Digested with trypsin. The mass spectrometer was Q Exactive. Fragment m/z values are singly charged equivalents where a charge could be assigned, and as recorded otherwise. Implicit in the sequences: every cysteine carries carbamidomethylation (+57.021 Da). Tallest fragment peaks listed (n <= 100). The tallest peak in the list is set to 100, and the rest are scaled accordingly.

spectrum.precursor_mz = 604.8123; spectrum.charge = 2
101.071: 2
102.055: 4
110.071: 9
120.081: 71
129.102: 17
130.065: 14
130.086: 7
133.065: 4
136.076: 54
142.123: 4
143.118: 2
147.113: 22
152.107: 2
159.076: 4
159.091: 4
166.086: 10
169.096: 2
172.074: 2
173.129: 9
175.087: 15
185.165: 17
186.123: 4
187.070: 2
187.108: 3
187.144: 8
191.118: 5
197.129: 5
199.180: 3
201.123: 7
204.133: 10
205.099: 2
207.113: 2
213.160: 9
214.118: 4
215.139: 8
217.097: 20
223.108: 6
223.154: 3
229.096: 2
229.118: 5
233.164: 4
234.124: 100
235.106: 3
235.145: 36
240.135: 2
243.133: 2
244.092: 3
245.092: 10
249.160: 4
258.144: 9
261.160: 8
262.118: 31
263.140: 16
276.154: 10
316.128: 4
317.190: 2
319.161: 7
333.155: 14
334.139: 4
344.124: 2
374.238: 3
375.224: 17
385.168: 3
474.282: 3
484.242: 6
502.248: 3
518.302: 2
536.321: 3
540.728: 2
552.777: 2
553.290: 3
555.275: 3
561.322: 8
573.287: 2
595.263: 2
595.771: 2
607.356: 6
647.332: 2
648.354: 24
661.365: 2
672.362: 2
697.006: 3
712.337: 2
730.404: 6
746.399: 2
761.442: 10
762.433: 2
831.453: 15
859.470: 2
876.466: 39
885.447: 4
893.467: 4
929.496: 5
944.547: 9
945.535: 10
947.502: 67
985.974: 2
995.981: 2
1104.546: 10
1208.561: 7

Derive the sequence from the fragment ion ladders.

From precursor m/z 604.8123 and charge 2+, the neutral mass comes to 1207.610 Da.

The y ladder begins at 19.018 (water plus a proton) and is read from the C-terminus:
y1 147.113: +128.095 = K
y2 276.154: +129.041 = E
y3 375.224: +99.070 = V
y 561.322: +186.098 = a gap that may be W, or S + V (this step gives no order)
y 648.354: +87.032 = S
y 761.442: +113.088 = L/I
y 876.466: +115.024 = D
y 947.502: +71.036 = A
Intact peptide (MH+) less the final y ion: 261.12 = a gap that may be F + N (this step gives no order)

Take a proton (1.007) as the start and read the b series from the N-terminus:
b2 262.118: +261.111 = a gap that may be F + N (this step gives no order)
b3 333.155: +71.037 = A

Sequence with mass gaps: [gap 261.111]ADLS[gap 186.098]VEK. Any L could be I.

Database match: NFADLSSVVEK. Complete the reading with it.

261.111 Da is NF, whose residues add up to 261.111.
186.098 Da is SV, whose residues add up to 186.100.
Whole peptide: calculated 1207.608 Da, measured 1207.610.

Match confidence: almost certain
Labelled peaks: [(147.113, "y1"), (276.154, "y2"), (375.224, "y3"), (561.322, "y5"), (648.354, "y6"), (761.442, "y7"), (876.466, "y8"), (947.502, "y9"), (262.118, "b2"), (333.155, "b3"), (129.102, "y1-H2O"), (130.086, "y1-NH3"), (258.144, "y2-H2O"), (929.496, "y9-H2O"), (245.092, "b2-NH3"), (316.128, "b3-NH3"), (234.124, "a2"), (159.076, "internal-AD-CO"), (169.096, "internal-SV-H2O"), (173.129, "internal-LS-CO"), (187.070, "internal-AD"), (187.108, "internal-SV"), (201.123, "internal-LS"), (229.118, "internal-DL"), (334.139, "internal-FAD"), (102.055, "E immonium"), (120.081, "F immonium")]